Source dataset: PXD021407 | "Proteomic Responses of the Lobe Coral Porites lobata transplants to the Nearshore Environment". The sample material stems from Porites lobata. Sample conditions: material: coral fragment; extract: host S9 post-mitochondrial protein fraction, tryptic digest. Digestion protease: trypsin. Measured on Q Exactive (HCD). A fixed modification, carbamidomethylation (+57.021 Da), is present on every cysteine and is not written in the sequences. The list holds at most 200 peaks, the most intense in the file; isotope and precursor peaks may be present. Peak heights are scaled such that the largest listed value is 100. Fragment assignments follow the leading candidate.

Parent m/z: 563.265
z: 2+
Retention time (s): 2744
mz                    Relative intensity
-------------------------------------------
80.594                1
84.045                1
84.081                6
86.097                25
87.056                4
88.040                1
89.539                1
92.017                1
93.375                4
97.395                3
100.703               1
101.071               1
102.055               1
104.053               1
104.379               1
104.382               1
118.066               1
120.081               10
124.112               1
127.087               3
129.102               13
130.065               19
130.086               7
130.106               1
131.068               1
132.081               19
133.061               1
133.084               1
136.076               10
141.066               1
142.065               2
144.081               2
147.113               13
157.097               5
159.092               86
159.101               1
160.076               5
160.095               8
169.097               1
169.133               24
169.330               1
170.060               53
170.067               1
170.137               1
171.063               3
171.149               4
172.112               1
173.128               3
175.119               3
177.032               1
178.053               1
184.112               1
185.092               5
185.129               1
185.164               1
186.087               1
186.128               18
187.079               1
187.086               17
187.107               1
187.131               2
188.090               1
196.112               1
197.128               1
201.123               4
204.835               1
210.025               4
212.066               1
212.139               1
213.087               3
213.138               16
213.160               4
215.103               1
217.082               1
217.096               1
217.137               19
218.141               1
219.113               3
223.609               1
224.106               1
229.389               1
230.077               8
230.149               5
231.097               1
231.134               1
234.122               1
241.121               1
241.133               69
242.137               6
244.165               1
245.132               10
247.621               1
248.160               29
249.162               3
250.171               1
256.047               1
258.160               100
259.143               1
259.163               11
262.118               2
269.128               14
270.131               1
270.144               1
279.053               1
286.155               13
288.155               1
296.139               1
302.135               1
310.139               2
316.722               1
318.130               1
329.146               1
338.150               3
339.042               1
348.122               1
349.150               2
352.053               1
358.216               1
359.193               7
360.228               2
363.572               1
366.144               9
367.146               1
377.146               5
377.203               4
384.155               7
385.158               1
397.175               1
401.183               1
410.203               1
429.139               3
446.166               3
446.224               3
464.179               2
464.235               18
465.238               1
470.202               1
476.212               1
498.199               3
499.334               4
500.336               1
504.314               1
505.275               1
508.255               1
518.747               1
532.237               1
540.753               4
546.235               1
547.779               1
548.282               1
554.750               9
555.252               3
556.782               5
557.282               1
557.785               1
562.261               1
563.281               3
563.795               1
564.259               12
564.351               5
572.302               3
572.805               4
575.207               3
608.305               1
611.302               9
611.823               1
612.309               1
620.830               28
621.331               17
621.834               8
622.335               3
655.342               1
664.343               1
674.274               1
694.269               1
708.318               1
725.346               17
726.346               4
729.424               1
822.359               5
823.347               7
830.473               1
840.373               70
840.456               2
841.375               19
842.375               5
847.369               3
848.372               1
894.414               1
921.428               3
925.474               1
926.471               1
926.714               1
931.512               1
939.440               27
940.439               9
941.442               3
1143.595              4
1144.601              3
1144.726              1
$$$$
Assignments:
y1: 147.113
y2: 248.160
y3: 377.203
y4: 464.235
y5: 611.302
y6: 725.346
y7: 840.373
y8: 939.440
b2: 286.155
b3: 401.183
y1-H2O: 129.102
y1-NH3: 130.086
y2-H2O: 230.149
y2-NH3: 231.134
y3-H2O: 359.193
y4-H2O: 446.224
y4-NH3^2+: 224.106
y6-NH3: 708.318
y7-H2O: 822.359
y7-NH3: 823.347
y8-H2O: 921.428
b4-NH3: 498.199
a2: 258.160
parent-NH3^2+: 554.750
internal-VD-CO: 187.107
internal-ET-H2O: 213.087
internal-VD: 215.103
internal-SE: 217.082
internal-DN: 230.077
internal-ET: 231.097
internal-NF-CO: 234.122
internal-NF: 262.118
internal-SET: 318.130
internal-VDN: 329.146
internal-NFS: 349.150
internal-DNF: 377.146
internal-DNFS: 464.179
internal-VDNF: 476.212
E-H2O immonium: 84.045
K-NH3 immonium: 84.081
N immonium: 87.056
D immonium: 88.040
E immonium: 102.055
F immonium: 120.081
W immonium: 159.092
y1-H2O isotope: 130.106
W immonium isotope: 160.095
y2 isotope: 249.162
a2 isotope: 259.163
y4 isotope: 465.238
parent-NH3^2+ isotope: 555.252
y5 isotope: 612.309
y6 isotope: 726.346
y7 isotope: 841.375
y7 2nd isotope: 842.375
y8 isotope: 940.439
y8 2nd isotope: 941.442
Leading candidate: WVDNFSETK
ID confidence: 99%
Bond coverage: 8 of 8
From protein: Failed axon connections protein (PLOB_00025530, A0ABN8NQE3)
Precursor neutral mass: 1124.515 Da
Order not fixed by the main ion series: none
Likely interfering peptide: LMLSPPDTTTEPVRK, charge 3, m/z 562.30; its peaks: b2 245.132, b3 358.216, y4 499.334, y6 729.424, y7 830.473, y10 1143.595